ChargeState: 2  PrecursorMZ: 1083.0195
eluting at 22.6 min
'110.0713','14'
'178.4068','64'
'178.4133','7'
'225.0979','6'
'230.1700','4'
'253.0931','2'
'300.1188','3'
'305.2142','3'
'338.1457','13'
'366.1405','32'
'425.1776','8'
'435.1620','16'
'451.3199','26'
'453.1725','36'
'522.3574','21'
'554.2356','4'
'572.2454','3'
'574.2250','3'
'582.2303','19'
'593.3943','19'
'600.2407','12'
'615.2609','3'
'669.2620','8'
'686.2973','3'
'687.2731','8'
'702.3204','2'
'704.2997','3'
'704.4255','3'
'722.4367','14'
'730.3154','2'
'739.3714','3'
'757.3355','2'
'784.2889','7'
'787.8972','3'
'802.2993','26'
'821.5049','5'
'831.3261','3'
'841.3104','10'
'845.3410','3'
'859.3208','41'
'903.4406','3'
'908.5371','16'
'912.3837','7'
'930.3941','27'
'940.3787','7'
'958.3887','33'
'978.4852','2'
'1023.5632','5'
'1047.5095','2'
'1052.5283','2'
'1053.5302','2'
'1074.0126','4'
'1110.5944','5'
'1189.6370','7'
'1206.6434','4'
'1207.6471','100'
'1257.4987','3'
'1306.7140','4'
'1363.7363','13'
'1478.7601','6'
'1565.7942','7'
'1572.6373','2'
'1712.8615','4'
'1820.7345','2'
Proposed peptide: [Acetyl]-ADHSFSDGVPSDSVEAAK[TMTpro]
Certainty: 99%
PTMs: acetylation on the N-terminus and a TMTpro tag on K18 | Cleavages seen: 15 of 17 | Protein: Nucleosome assembly protein 1-like 4 (NAP1L4, Q99733) | Location: 2-19 | Protein's organism: Homo sapiens | Precursor neutral mass: 2164.024 Da | Residues whose order the peaks leave open: A1-H3
What each peak is: [(110.0713, "immonium H"), (225.0979, "internal HS"), (253.0931, "internal DH"), (300.1188, "internal PSD"), (305.2142, "tag ion"), (338.1457, "a_3"), (366.1405, "b_3"), (425.1776, "a_4"), (435.1620, "b_4-H2O"), (451.3199, "y_1"), (453.1725, "b_4"), (522.3574, "y_2"), (572.2454, "a_5"), (582.2303, "b_5-H2O"), (593.3943, "y_3"), (600.2407, "b_5"), (615.2609, "internal PSDSVE"), (669.2620, "b_6-H2O"), (687.2731, "b_6"), (704.4255, "y_4-H2O"), (722.4367, "y_4"), (784.2889, "b_7-H2O"), (802.2993, "b_7"), (821.5049, "y_5"), (831.3261, "a_8"), (841.3104, "b_8-H2O"), (859.3208, "b_8"), (908.5371, "y_6"), (930.3941, "a_9"), (940.3787, "b_9-H2O"), (958.3887, "b_9"), (1023.5632, "y_7"), (1074.0126, "p-H2O²⁺"), (1110.5944, "y_8"), (1189.6370, "y_9-H2O"), (1207.6471, "y_9"), (1257.4987, "b_12"), (1306.7140, "y_10"), (1363.7363, "y_11"), (1478.7601, "y_12"), (1565.7942, "y_13"), (1572.6373, "b_15"), (1712.8615, "y_14")]

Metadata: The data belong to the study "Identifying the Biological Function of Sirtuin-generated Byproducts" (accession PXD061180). Taxon: Homo sapiens. Conditions of this sample: strain: HCT116; material: cell lysate; extract: soluble fraction after 48-58 °C heat gradient; multiplexed treatments: water control, O-acetyl-ADP-ribose, ADP-ribose, nicotinamide, NAD, AMP (1 mM each). Protease for the digest: trypsin. Instrument: Orbitrap Fusion Lumos (fragmentation by HCD).